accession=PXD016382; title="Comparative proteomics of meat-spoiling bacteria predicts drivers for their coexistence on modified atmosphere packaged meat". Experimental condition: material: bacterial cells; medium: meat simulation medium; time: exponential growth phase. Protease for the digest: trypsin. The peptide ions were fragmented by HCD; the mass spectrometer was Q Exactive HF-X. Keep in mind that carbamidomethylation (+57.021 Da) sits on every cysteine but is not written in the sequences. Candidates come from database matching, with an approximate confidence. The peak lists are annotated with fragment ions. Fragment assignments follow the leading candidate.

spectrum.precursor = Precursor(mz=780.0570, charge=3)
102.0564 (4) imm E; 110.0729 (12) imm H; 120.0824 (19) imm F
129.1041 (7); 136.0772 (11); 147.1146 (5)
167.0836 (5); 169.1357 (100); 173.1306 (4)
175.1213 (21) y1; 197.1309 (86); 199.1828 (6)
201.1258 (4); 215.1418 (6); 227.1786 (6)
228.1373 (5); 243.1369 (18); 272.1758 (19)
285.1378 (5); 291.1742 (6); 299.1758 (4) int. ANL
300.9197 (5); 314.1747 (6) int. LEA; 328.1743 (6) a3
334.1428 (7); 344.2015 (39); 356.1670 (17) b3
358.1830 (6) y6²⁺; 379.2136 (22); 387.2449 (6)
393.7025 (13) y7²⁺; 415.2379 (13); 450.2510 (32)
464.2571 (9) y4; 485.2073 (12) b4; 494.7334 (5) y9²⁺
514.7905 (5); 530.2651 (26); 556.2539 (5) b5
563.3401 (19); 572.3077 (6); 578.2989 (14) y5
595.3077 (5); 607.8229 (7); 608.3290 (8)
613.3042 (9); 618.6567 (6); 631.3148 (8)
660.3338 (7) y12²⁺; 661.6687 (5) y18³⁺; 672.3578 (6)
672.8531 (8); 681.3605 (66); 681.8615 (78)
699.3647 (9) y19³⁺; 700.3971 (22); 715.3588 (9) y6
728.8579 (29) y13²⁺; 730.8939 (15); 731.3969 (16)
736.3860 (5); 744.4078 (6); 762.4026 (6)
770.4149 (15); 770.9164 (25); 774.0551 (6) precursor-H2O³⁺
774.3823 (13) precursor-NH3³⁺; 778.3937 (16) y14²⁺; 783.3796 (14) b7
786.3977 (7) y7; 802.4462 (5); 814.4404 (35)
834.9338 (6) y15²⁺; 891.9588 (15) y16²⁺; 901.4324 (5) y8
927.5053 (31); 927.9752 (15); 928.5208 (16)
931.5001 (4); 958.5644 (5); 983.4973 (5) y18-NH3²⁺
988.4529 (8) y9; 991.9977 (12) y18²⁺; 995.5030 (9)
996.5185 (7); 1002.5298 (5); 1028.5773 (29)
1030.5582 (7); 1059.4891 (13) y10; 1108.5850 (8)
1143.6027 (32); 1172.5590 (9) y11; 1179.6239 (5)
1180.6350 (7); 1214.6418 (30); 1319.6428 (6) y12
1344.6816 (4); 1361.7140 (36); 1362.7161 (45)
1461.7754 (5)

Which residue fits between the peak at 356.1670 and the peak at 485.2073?
The gap equals 129.0403 and corresponds to glutamate (E), which has a residue mass of 129.0426.

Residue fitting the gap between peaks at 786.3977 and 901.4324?
Gap: 115.0347 | Match: aspartate (D) | Residue mass: 115.0269

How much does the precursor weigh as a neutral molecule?
The neutral mass is 2337.149 Da, from (m/z − 1.00728) × 3.

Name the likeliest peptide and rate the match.
(pyro)-QMLEANLVHFIASDAHNTTSR
Conf.: 0.99
Other contenders: n/a